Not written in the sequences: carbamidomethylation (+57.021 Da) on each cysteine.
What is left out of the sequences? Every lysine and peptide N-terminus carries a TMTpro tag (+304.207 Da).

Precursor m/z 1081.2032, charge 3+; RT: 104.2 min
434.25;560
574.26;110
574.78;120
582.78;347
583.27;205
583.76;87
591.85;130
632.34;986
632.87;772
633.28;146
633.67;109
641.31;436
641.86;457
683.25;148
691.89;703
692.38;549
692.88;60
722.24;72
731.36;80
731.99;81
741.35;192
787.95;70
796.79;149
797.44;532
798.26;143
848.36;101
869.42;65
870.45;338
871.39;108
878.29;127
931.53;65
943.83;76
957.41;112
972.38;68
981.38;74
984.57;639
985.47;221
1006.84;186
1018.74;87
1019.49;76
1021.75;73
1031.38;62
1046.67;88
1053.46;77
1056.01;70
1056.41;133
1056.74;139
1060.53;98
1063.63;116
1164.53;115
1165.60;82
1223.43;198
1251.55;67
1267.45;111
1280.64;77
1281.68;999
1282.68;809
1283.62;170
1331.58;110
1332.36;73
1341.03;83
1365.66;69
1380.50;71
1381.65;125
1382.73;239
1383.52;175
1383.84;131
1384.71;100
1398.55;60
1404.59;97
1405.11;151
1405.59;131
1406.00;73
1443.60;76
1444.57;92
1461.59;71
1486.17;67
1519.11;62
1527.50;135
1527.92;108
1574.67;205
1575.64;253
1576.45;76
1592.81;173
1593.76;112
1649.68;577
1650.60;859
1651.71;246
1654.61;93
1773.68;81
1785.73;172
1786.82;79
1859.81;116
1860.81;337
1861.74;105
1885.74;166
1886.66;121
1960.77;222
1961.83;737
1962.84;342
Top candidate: EPPLENPTVTPIPGDLCYFSFSGTELG (90%)
PTMs: only the fixed ones
Calculated monoisotopic mass: 3240.5861 Da
Intensity explained: 40%
Bonds covered: 12 of 26
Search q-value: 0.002
Measured neutral mass: 3240.588 Da
Stretches of unproven order: P2-L4, P7-T8, P11-I12, P13-D15, C17-F19, S20-E25, L26-G27
What each peak is:
* 797.44 = y8
* 1267.45 = y11
* 1380.50 = y12
* 1649.68 = y15
* 1859.81 = y17
* 1960.77 = y18
* 434.25 = b1
* 741.35 = b4
* 870.45 = b5
* 984.57 = b6
* 591.85 = b8++
* 1281.68 = b9
* 641.31 = b9++
* 1382.73 = b10
* 691.89 = b10++
* 1592.81 = b12
* 931.53 = b15++
* 1223.43 = b19++
* 1527.50 = b25++
* 1063.63 = b7-H2O
* 1164.53 = b8-H2O
* 1365.66 = b10-NH3
* 798.26 = y8 isotope
* 871.39 = b5 isotope
* 985.47 = b6 isotope
* 1282.68 = b9 isotope
* 1593.76 = b12 isotope

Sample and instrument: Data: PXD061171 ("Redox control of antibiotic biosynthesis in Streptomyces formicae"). The sample derives from Streptomyces formicae. Sample conditions: material: whole-cell biomass; medium: SFM agar; time: 5 days growth. The digest was prepared with trypsin. Recorded with CID fragmentation (instrument: Orbitrap Eclipse). MS2 resolution: low (0.5 m/z tolerance).